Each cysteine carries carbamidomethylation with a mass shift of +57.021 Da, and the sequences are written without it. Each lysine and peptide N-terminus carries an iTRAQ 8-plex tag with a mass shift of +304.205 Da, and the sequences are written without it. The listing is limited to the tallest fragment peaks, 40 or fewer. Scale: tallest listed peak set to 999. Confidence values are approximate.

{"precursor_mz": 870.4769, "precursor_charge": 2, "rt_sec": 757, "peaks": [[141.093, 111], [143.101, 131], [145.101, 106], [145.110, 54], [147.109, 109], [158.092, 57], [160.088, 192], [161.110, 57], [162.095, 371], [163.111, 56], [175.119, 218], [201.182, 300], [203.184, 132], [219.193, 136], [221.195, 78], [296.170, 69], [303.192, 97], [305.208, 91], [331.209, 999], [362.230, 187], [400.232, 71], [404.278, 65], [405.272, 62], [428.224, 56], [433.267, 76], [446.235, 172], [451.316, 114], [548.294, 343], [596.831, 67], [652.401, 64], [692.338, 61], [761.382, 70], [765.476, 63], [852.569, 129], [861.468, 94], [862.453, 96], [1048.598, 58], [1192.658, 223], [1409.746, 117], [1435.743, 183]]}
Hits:
#1 GADGSP[Oxidation]GKDGVR [75%]
Observed mass: 1738.939 Da
Assigned peaks:
* 175.119 = y1
* 331.209 = y3
* 446.235 = y4
* 1048.598 = y7
* 1192.658 = y9
* 596.831 = y9^2
* 362.230 = b1
* 433.267 = b2
* 548.294 = b3
* 692.338 = b5
* 1409.746 = b9
* 158.092 = y1-17
* 428.224 = y4-18
* 405.272 = a2
* 861.468 = precursor-18^2

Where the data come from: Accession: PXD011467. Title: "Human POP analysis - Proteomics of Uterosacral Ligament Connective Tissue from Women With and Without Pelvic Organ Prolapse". Derived from Homo sapiens. Sample conditions: material: uterosacral ligament connective tissue. The protease here was trypsin. Measurements were performed with Q Exactive as the instrument.